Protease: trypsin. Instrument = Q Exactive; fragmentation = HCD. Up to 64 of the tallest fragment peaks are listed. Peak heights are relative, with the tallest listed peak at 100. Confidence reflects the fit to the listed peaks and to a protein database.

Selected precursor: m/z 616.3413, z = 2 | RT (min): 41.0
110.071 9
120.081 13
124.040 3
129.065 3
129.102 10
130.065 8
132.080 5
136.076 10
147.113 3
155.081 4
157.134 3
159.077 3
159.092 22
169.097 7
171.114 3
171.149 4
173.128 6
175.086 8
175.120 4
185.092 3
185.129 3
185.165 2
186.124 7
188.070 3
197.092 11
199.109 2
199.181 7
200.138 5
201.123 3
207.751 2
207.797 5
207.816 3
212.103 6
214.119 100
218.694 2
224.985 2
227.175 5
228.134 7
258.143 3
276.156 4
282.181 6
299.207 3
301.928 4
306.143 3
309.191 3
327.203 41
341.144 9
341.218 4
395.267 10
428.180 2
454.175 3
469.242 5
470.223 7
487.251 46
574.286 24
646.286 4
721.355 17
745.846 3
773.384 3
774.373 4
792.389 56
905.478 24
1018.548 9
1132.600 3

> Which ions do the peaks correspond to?
* 147.113 = y1 +K
* 276.156 = y2 +E
* 487.251 = y4 +PN
* 574.286 = y5 +S
* 721.355 = y6 +F
* 792.389 = y7 +A
* 905.478 = y8 +I
* 1018.548 = y9 +L
* 1132.600 = y10 +N
* 214.119 = b2 +VN
* 327.203 = b3 +L
* 129.102 = y1-H2O
* 258.143 = y2-H2O
* 469.242 = y4-H2O
* 470.223 = y4-NH3
* 774.373 = y7-H2O
* 197.092 = b2-NH3
* 309.191 = b3-H2O
* 186.124 = a2
* 299.207 = a3
* 157.134 = internal IA-CO
* 185.092 = internal SP
* 185.129 = internal IA
* 199.181 = internal LI-CO
* 200.138 = internal NL-CO
* 212.103 = internal PN
* 227.175 = internal LI
* 228.134 = internal NL
* 306.143 = internal AFS
* 341.144 = internal PNE
* 341.218 = internal NLI
* 428.180 = internal SPNE
* 120.081 = F immonium

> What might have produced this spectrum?
VNLIAFSPNEK
Match probability: 0.99
Competing matches: none

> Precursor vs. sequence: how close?
That is an error of +5.8 ppm, since the calculated m/z is 616.3377.

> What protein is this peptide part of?
Eukaryotic translation initiation factor 3 subunit B (PRT1, A0A2J8DTU9), residues 240 to 250.